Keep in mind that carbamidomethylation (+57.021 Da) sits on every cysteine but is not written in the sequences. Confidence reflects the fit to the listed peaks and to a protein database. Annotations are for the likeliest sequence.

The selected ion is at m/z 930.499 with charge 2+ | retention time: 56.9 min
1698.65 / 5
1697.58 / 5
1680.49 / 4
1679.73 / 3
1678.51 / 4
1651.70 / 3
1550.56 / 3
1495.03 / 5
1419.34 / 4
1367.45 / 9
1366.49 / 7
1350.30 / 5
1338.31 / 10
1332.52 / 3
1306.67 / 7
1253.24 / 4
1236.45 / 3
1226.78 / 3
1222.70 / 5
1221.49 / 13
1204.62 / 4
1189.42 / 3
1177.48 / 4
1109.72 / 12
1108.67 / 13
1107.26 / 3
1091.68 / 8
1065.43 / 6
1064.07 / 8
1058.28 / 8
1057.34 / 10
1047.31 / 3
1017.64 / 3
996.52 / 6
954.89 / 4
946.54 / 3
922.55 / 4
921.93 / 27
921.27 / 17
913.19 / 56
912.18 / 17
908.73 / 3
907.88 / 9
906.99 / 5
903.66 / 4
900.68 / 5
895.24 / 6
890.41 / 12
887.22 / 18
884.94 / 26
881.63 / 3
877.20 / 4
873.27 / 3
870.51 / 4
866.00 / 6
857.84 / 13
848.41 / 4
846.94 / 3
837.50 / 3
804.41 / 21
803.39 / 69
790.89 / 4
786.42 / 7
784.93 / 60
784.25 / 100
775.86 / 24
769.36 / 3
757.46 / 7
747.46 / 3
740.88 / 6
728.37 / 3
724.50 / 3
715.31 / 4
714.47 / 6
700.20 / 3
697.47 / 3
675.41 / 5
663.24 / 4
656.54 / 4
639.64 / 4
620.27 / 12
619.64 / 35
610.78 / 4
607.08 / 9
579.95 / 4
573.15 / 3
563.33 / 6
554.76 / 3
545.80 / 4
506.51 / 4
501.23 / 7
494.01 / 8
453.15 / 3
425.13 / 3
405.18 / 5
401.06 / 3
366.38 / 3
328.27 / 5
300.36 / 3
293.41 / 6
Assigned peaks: {"y13++": 784.25, "y7": 803.39, "y10++": 619.64, "y7 isotope": 804.41, "prec-H2O++": 921.27, "y10-NH3": 1221.49, "b8": 1057.34, "y5": 607.08, "y11": 1367.45, "y4": 494.01, "b8 isotope": 1058.28, "b11": 1366.49, "b7": 895.24, "b7-H2O": 877.20, "y13-NH3": 1550.56, "b10-NH3": 1236.45}
Best match: YESLELCR[+6.0201]PVLQQGR[+6.0201]
Probability: 0.99
PTMs: a heavy SILAC label on R8 and a heavy SILAC label on R15
Molecular formula: C67[13C]12H130N24O25S
Intensity explained: 35%
Bond coverage: 7 of 14
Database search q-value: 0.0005
Residues whose order the peaks leave open: Y1-E2, S3-L4, L6-C7, P9-V10, Q12-R15

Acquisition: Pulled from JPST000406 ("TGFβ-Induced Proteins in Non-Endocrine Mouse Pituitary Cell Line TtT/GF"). The specimen is from Mus musculus. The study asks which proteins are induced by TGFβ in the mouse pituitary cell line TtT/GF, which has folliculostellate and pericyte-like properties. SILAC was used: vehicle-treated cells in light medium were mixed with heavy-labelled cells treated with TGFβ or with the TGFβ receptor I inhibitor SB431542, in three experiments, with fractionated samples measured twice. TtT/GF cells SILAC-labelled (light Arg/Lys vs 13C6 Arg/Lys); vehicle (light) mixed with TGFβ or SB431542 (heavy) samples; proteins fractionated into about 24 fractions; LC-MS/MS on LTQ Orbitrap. The sample: strain: TtT/GF; material: cultured cells; silac mix: vehicle (light) and SB431542 TGFβ receptor I inhibitor (heavy); fraction: fraction 13. Digestion of the proteins employed trypsin. Spectra were acquired on LTQ Orbitrap. Fragment masses are of low resolution, good to about 0.5 m/z.